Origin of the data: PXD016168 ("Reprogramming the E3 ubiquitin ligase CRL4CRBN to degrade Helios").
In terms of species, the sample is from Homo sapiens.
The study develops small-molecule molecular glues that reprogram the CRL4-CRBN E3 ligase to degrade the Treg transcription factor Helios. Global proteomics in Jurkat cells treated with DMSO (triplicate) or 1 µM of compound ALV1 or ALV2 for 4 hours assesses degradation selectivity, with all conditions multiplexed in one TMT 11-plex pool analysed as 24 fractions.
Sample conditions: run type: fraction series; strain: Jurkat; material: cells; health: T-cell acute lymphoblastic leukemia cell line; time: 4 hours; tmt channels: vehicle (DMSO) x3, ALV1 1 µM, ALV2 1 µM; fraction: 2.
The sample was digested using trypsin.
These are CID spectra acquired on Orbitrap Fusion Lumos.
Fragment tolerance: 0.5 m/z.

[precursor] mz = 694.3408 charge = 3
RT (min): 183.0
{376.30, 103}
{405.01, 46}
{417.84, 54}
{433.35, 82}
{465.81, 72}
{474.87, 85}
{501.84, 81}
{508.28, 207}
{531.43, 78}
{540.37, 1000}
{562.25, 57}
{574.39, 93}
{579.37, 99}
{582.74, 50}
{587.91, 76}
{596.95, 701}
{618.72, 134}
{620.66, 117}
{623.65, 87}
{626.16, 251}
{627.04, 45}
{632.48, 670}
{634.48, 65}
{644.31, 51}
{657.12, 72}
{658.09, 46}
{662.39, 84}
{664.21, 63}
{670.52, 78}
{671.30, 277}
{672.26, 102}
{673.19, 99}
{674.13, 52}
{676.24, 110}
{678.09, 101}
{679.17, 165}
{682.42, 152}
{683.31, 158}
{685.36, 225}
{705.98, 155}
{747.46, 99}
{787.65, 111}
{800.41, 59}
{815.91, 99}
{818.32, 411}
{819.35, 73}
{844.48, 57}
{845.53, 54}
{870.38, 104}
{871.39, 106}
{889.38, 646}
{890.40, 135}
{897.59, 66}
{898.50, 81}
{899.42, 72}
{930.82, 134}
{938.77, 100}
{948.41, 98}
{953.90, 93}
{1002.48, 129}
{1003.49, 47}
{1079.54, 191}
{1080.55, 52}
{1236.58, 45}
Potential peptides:
  [TMT6plex]-TVGM[Oxidation]LSNMIAFYDM[Oxidation]AR 99%
Calculated mass: 2079.9994 Da | Intensity explained: 62% | Cleavages seen: 9 of 15 | From protein: V-type proton ATPase catalytic subunit A (ATP6V1A, P38606) | Location: 537-552 | Species: Homo sapiens | Precursor neutral mass: 2080.001 Da
Annotation: b7++ 474.87 | y8++ 501.84 | y4+ 508.28 | b8-H2O++ 531.43 | b8++ 540.37 | b9-H2O++ 587.91 | b9++ 596.95 | b10++ 632.48 | b4+ 634.48 | y5+ 671.30 | y5+ iso1 672.26 | b11++ 705.98 | b5+ 747.46 | b12++ 787.65 | y6-H2O+ 800.41 | y6+ 818.32 | y6+ iso1 819.35 | y7-H2O+ 871.39 | y7+ 889.38 | y7+ iso1 890.40 | b7+ 948.41 | b15++ 953.90 | y8+ 1002.48 | y8+ iso1 1003.49 | b8+ 1079.54 | b8+ iso1 1080.55